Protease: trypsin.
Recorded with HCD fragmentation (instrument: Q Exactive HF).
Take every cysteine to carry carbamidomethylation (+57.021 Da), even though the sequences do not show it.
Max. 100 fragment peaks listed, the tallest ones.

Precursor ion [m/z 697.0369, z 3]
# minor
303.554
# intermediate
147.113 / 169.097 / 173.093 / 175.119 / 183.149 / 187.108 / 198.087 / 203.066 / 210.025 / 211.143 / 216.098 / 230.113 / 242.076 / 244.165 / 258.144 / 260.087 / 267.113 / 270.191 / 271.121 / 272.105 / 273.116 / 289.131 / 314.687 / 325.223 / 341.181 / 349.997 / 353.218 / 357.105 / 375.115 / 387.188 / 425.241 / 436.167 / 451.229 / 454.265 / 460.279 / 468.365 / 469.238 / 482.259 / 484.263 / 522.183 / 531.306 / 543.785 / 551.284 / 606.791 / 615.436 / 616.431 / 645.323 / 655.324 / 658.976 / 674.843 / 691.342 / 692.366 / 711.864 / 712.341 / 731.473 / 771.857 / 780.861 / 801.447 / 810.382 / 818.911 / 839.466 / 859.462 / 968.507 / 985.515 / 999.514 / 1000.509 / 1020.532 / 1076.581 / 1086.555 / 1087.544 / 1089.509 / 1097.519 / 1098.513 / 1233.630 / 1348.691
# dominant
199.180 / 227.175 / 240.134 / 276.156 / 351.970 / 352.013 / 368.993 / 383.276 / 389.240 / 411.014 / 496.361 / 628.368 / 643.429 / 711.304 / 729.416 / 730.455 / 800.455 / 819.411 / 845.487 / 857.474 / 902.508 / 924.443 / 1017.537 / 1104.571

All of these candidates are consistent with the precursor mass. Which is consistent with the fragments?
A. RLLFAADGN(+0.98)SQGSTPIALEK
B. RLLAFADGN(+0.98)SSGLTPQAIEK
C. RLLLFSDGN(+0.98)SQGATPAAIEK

C, namely RLLLFSDGN(+0.98)SQGATPAAIEK.

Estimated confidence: 0.99
Annotated peaks: 857.47 (y9), 628.37 (y6), 1017.54 (b9), 643.43 (b5), 496.36 (b4), 227.18 (int LL), 199.18 (int LL-CO), 845.49 (b7), 729.42 (y7), 730.46 (b6), 383.28 (b3), 240.13 (int PAA), 1104.57 (b10), 902.51 (b8), 276.16 (y2), 389.24 (y3), 800.46 (y8), 258.14 (y2-H2O), 468.37 (a4), 216.10 (int SQ), 375.12 (int SDGN(+0.98)), 203.07 (int SD), 968.51 (y10-NH3), 460.28 (y4), 314.69 (y6++), 1086.56 (b10-H2O), 353.22 (int PAAI), 147.11 (y1), 615.44 (a5), 839.47 (y9-H2O), 484.26 (y10-H2O++), 645.32 (b12++), 482.26 (int PAAIE), 1000.51 (b9-NH3), 169.10 (int PA), 1087.54 (b10-NH3), 341.18 (int ATPA), 270.19 (b2), 543.79 (b10-H2O++), 198.09 (int SQ-H2O), 260.09 (int SDG), 531.31 (y5), 999.51 (b9-H2O), 242.08 (int SDG-H2O), 1076.58 (a10), 230.11 (int GAT), 173.09 (int AT)